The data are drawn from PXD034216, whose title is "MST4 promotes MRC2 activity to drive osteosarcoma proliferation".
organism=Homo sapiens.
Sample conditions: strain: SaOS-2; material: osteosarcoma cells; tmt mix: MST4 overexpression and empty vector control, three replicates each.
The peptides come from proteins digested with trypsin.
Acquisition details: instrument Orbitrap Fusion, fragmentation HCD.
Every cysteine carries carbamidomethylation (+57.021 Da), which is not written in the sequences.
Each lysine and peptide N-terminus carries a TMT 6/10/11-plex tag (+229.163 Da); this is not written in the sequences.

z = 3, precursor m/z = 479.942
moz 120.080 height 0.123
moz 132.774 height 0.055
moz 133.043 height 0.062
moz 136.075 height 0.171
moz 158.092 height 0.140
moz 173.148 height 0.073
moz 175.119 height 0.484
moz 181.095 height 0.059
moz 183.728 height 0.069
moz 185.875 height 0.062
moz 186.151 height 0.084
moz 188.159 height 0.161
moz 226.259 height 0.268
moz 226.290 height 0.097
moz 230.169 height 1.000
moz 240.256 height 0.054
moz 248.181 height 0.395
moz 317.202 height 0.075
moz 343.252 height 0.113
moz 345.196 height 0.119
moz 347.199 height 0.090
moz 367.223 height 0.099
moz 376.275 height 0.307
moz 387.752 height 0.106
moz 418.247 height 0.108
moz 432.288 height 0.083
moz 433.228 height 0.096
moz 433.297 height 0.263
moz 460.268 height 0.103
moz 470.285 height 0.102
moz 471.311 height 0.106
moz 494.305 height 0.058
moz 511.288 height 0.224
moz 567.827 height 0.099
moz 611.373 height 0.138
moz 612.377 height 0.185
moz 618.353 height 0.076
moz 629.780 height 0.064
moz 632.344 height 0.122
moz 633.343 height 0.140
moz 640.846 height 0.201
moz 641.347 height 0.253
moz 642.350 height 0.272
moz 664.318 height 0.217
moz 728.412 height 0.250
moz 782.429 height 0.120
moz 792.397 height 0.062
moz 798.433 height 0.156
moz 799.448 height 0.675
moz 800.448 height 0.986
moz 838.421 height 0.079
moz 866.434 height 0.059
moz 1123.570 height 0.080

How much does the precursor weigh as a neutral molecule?
The m/z less the proton mass (1.00728), all multiplied by 3, is 1436.804 Da.

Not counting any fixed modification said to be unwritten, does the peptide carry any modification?
None to report.

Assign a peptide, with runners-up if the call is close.
#1 STMDKLER (98%)

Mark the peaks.
175.119 y1 | 387.752 y4(2+) | 317.202 b1 | 418.247 b2 | 664.318 b4 | 511.288 b5(2+) | 567.827 b6(2+) | 632.344 b7(2+) | 158.092 y1-NH3 | 230.169 intact tag

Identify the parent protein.
Phosphatidate phosphatase LPIN3 (LPIN3, Q9BQK8), residues 510 to 517.

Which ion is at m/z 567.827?
Ion: b6(2+). m/z: 567.827. Corresponds to the first 6 residues (STMDKL), charge 2+.

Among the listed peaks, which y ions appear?
y1 and y4.

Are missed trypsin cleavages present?
Count: 1. Location: after K5.